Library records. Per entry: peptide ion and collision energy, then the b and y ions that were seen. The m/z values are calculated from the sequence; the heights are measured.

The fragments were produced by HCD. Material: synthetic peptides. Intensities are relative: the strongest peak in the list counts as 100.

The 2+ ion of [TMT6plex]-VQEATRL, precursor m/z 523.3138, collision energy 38
132.102 12 y1
288.203 8 y2
329.239 46 b1
389.251 4 y3
457.297 42 b2
457.766 71 b6^2
460.288 46 y4
586.340 100 b3
589.330 17 y5
657.377 79 b4
717.389 50 y6
758.425 38 b5

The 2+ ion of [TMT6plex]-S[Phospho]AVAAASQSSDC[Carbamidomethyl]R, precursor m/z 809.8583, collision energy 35
175.119 13 y1
335.150 100 y2
397.169 12 b1
468.206 3 b2
567.274 16 b3
624.241 4 y5
638.311 7 b4
709.348 6 b5
780.385 6 b6
839.331 9 y7
910.368 9 y8
981.405 15 y9
1052.443 22 y10
1151.511 13 y11
1222.548 13 y12
1284.567 6 b11

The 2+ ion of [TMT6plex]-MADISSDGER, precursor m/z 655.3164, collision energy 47
175.119 100 y1
304.162 4 y2
361.183 95 y3
432.248 16 b2
547.275 98 b3
563.242 2 y5
650.274 5 y6
660.359 13 b4
747.391 5 b5
763.358 18 y7
878.385 1 y8
949.450 5 b7